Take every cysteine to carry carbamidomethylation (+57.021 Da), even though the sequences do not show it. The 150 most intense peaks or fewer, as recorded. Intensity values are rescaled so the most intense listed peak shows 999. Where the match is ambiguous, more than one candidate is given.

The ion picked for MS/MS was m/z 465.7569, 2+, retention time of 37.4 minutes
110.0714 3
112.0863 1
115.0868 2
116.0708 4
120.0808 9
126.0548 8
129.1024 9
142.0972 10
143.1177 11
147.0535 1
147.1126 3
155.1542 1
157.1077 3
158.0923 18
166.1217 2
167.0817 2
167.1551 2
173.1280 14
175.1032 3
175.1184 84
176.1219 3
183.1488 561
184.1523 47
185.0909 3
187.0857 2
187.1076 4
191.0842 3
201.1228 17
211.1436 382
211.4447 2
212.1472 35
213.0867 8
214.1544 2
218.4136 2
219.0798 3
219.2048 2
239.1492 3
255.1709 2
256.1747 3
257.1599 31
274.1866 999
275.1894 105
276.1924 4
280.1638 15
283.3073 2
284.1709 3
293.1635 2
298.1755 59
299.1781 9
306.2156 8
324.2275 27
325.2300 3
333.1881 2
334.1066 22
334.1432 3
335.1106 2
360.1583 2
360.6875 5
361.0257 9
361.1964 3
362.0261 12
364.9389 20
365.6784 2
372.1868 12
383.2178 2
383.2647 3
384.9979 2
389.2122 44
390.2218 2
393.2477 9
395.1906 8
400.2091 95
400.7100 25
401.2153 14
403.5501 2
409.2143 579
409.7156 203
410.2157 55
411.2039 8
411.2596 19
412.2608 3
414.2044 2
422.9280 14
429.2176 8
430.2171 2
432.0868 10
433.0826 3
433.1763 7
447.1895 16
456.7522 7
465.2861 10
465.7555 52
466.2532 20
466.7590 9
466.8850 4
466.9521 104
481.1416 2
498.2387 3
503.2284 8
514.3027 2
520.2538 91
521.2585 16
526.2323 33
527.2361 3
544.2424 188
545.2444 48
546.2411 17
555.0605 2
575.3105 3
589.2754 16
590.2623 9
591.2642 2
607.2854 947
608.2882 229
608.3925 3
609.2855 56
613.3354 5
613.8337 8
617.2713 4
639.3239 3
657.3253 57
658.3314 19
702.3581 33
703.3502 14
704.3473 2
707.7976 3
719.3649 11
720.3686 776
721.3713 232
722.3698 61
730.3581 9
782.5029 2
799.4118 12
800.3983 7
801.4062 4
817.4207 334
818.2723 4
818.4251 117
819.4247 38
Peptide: LPLSMDVR
Match probability: 99%
Mods: none
Formula: C40H71N11O12S
Calculated monoisotopic mass: 929.5004 Da
Matched intensity: 93%
From protein: Peroxisomal 2,4-dienoyl-CoA reductase [(3E)-enoyl-CoA-producing] (DECR2, Q9NUI1)
Protein positions: 81-88
Taxon: Homo sapiens
Neutral mass: 929.499 Da
Order not shown by the fragments: none
Peak annotations:
274.19 → y2
607.29 → y5
720.37 → y6
409.21 → y7²⁺
183.15 → a2
211.14 → b2
817.42 → y7
721.37 → y6 13C
608.29 → y5 13C
409.72 → y7²⁺ 13C
544.24 → int PLSMD
818.43 → y7 13C
275.19 → y2 13C
400.21 → y7-H2O²⁺
520.25 → y4
175.12 → y1
722.37 → y6 13C2
298.18 → int PLS
657.33 → b6
410.22 → y7²⁺ 13C2
465.76 → precursor²⁺
545.24 → int PLSMD 13C
184.15 → a2 13C
389.21 → y3
819.42 → y7 13C2
212.15 → b2 13C
702.36 → y6-H2O
257.16 → y2-NH3
324.23 → b3
400.71 → y7-H2O²⁺ 13C
334.11 → int SMD
466.25 → precursor²⁺ 13C
411.26 → b4
658.33 → b6 13C
158.09 → y1-NH3
201.12 → int LS
589.28 → y5-H2O
521.26 → y4 13C
447.19 → int LSMD
280.16 → int PLS-H2O
401.22 → y7-H2O²⁺ 13C2
173.13 → int LS-CO
372.19 → y3-NH3
799.41 → y7-H2O
466.76 → precursor²⁺ 13C2
393.25 → b4-H2O
299.18 → int PLS 13C
590.26 → y5-NH3
429.22 → int PLSM
503.23 → y4-NH3
306.22 → b3-H2O
433.18 → int SMDV
456.75 → precursor-H2O²⁺
800.40 → y7-NH3
360.69 → y6²⁺
801.41 → y7-NH3 13C
276.19 → y2 13C2
176.12 → y1 13C
219.08 → int SM
191.08 → int SM-CO
383.26 → a4
325.23 → b3 13C
256.17 → y2-H2O
157.11 → y1-H2O
412.26 → b4 13C
591.26 → y5-NH3 13C
430.22 → int PLSM 13C
335.11 → int SMD 13C
112.09 → imm(R-NH3)

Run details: The sample is from Homo sapiens. Spectra were acquired by HCD fragmentation.